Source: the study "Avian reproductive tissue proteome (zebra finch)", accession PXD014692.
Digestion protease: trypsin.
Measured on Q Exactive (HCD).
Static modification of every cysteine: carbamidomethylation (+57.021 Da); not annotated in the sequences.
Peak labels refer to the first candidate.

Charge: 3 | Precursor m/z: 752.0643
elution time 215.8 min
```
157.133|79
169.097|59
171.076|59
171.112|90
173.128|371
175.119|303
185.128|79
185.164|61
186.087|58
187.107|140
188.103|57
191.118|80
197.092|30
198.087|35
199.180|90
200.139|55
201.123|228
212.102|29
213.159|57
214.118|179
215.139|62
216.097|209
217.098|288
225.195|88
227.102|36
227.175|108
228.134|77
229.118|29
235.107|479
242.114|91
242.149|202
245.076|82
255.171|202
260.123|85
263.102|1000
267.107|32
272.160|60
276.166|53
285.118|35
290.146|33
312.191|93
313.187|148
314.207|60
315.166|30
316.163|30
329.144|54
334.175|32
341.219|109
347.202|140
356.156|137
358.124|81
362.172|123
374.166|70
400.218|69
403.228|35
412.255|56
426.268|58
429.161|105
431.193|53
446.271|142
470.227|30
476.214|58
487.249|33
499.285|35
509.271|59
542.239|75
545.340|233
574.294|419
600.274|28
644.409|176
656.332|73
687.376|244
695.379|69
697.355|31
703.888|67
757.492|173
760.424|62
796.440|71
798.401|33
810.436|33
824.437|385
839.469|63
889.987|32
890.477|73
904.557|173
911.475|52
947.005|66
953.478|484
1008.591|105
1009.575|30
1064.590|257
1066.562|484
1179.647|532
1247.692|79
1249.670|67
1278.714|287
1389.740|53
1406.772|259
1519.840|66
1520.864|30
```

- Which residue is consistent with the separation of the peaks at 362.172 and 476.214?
  The gap is 114.042, which matches asparagine (N), residue mass 114.043.

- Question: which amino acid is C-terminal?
  Arginine [R].

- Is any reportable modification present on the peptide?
  No, none.

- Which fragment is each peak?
  175.12: y1, 290.15: y2, 403.23: y3, 574.29: y5, 687.38: y6, 824.44: y7, 953.48: y8, 1066.56: y9, 1179.65: y10, 1278.71: y11, 1406.77: y12, 703.89: y12(2+), 760.42: y13(2+), 839.47: y15(2+), 889.99: y16(2+), 947.01: y17(2+), 263.10: b2, 362.17: b3, 476.21: b4, 1389.74: y12-NH3, 695.38: y12-NH3(2+), 235.11: a2, 334.18: a3, 157.13: int(AI-CO), 171.11: int(IG), 185.13: int(AI), 185.16: int(VL-CO), 188.10: int(NT-CO), 198.09: int(NT-H2O), 199.18: int(LI-CO), 200.14: int(QV-CO), 201.12: int(LD-CO), 213.16: int(VL), 214.12: int(VN), 216.10: int(NT), 227.18: int(LI), 228.13: int(QV), 229.12: int(LD), 242.11: int(TSA-H2O), 242.15: int(IQ), 260.12: int(TSA), 267.11: int(EH), 272.16: int(SAI), 313.19: int(AIQ), 315.17: int(VNT), 329.14: int(DVN), 341.22: int(IQV), 374.17: int(NTSA), 400.22: int(SAIQ), 412.26: int(AIQV)

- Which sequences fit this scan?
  {"FDVNTSAIQVLIEHIGNLDR": "99%"}

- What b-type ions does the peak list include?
  b2, b3 and b4.

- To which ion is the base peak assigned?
  m/z 263.102 = b2; the first 2 residues (FD), charge 1+.

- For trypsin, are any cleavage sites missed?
  Zero.